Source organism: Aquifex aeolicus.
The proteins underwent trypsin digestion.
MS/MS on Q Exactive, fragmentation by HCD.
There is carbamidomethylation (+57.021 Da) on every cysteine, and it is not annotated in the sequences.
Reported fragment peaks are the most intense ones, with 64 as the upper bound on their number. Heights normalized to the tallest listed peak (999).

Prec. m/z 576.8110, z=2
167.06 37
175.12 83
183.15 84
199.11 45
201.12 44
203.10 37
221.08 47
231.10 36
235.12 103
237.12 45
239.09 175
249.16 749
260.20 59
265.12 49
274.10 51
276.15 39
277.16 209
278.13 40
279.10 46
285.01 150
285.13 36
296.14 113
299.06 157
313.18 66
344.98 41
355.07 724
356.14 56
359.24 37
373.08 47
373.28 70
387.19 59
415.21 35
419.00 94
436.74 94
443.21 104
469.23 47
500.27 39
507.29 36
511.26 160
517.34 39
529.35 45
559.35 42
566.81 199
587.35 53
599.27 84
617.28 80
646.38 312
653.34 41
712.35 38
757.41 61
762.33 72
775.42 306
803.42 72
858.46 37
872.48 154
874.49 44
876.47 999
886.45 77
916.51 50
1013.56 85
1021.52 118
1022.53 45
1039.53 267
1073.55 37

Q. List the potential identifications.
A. IYTESGELIK [confident, 99%]

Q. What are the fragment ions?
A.
260.20 → y2
373.28 → y3
559.35 → y5
646.38 → y6
775.42 → y7
876.47 → y8
1039.53 → y9
277.16 → b2
757.41 → y7-H2O
858.46 → y8-H2O
1021.52 → y9-H2O
511.26 → y9-H2O²⁺
762.33 → b7-H2O
249.16 → a2
203.10 → int(TE-CO)
231.10 → int(TE)
237.12 → int(YT-CO)
265.12 → int(YT)
274.10 → int(ESG)
387.19 → int(SGEL)

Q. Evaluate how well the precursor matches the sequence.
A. That is an error of 0.0 ppm, since the calculated m/z is 576.8110.